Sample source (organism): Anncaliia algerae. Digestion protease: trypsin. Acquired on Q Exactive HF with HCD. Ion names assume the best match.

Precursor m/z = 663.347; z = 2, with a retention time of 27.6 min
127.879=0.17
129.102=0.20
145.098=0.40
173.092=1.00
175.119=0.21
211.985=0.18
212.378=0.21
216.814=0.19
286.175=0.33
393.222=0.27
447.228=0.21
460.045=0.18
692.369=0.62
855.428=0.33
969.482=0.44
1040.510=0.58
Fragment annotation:
173.092  b2
692.369  y6
1040.510  y9
969.482  y8
145.098  a2
286.175  b3
855.428  y7
393.222  y3
175.119  y1
Match: TALANYAVEFAR (very strong)
Cleavages seen: 7 of 11; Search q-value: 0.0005; Taxon: Anncaliia algerae; Order taken from the database: T1-A2, A7-E9, F10-A11